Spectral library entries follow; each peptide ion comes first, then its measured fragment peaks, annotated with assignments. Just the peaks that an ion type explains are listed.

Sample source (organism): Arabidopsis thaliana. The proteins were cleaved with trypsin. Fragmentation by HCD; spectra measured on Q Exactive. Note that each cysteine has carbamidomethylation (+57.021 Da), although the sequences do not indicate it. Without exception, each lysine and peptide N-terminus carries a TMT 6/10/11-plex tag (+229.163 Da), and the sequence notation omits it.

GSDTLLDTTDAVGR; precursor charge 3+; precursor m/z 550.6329
158.0959	12	y(1)-NH3
175.1217	32	y(1)
230.1737	100	cleaved tag
232.1458	8	y(2)
331.2171	7	y(3)
402.2536	37	y(4)
474.2516	12	y(9)++
489.2581	48	b(3)
517.2812	28	y(5)
562.3101	7	a(4)
572.2973	23	b(4)-H2O
590.3085	82	b(4)
618.3323	18	y(6)
675.3961	22	a(5)
703.3926	64	b(5)
719.3856	28	y(7)
816.4108	18	y(8)-H2O
834.4157	39	y(8)
931.5145	8	b(7)
Confidence: 0.99

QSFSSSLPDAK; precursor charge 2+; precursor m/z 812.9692
230.1749	100	cleaved tag
330.2411	23	a(1)
358.2373	30	b(1)
376.2844	43	y(1)
445.2715	20	b(2)
447.3232	79	y(2)
592.3414	21	b(3)
659.4092	81	y(4)
679.3789	13	b(4)
766.4169	21	b(5)
803.9726	16	precursor-H2O++
804.4496	15	precursor-NH3++
835.4252	15	b(6)-H2O
853.4440	27	b(6)
966.5354	31	b(7)
967.5228	18	b(7) 13C
1033.5967	12	y(8)
1178.6279	22	b(9)
1267.6957	20	y(10)
Confidence: 0.99

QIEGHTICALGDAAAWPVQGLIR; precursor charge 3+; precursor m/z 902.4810
110.0712	31	H immonium
159.0919	18	W immonium
175.1187	25	y(1)
230.1700	30	cleaved tag
397.7195	43	b(5)++
439.2386	83	b(6)-H2O++
448.2422	100	b(6)++
495.7790	25	b(7)-H2O++
496.2871	15	b(7)-H2O++ 13C
504.7901	19	b(7)++
505.2852	18	b(7)++ 13C
575.8040	12	b(8)-H2O++
584.8035	38	b(8)++
586.3712	15	y(5)
600.3551	22	b(3)
620.3219	43	b(9)++
657.3782	38	b(4)
762.8882	25	b(12)++
763.3884	39	b(12)++ 13C
765.4606	13	y(7)-NH3
766.4417	17	a(5)
782.4893	80	y(7)
794.4366	27	b(5)
798.4066	24	b(13)++
895.4743	19	b(6)
968.5594	29	y(8)
1039.6040	32	y(9)
1110.6434	30	y(10)
1181.6818	24	y(11)
1296.7056	12	y(12)
1353.7159	38	y(13)
1466.7999	11	y(14)
Confidence: 0.99

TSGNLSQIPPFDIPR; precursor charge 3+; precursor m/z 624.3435
120.0802	54	F immonium
158.0922	10	y(1)-NH3
175.1181	46	y(1)
216.0962	12	internal-SQ
230.1690	67	cleaved tag
255.1449	11	y(2)-NH3
272.1719	19	y(2)
331.2157	12	b(1)
360.1563	17	internal-PFD
372.7061	26	y(6)++
385.2543	31	y(3)
418.2468	10	b(2)
421.2281	18	y(7)++
457.2081	23	internal-PPFD
475.2695	15	b(3)
500.2845	13	y(4)
561.3126	14	a(4)
570.2908	11	internal-PPFDI
589.3115	100	b(4)
647.3531	20	y(5)
674.3999	16	a(5)
702.3921	31	b(5)
744.3989	35	y(6)
761.4387	15	a(6)
771.4111	26	b(6)-H2O
772.4238	12	b(6)-H2O 13C
789.4246	23	b(6)
841.4515	96	y(7)
889.4911	15	a(7)
899.4797	15	b(7)-H2O
917.4846	32	b(7)
Confidence: 0.99